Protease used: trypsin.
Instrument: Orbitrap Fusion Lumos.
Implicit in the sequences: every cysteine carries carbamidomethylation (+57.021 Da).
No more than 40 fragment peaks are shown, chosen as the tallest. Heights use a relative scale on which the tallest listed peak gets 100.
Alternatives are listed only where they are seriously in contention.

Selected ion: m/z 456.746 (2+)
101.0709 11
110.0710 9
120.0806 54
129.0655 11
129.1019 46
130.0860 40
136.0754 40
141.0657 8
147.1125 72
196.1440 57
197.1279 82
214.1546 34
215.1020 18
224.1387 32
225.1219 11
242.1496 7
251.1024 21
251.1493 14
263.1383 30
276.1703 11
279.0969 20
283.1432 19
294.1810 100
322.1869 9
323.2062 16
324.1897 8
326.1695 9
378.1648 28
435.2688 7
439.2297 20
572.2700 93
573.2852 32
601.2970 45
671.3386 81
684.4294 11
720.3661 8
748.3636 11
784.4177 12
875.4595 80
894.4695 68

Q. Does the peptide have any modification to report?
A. Nope.

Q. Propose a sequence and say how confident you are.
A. QLVDYFK
Match confidence: 0.99
Alternatives: -

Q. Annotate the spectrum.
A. a1+ 101.0709; immonium F 120.0806; y1-H2O+ 129.1019; y1-NH3+ 130.0860; immonium Y 136.0754; y1+ 147.1125; a2+ 214.1546; int(VD) 215.1020; b2-H2O+ 224.1387; b2-NH3+ 225.1219; b2+ 242.1496; int(DY-CO) 251.1024; y2-H2O+ 276.1703; int(DY) 279.0969; y2+ 294.1810; b3-H2O+ 323.2062; b3-NH3+ 324.1897; int(VDY) 378.1648; y3-H2O+ 439.2297; y4+ 572.2700; b5-H2O+ 601.2970; y5+ 671.3386; b6-H2O+ 748.3636; y6+ 784.4177

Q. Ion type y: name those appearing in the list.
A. y1, y2, y4, y5 and y6.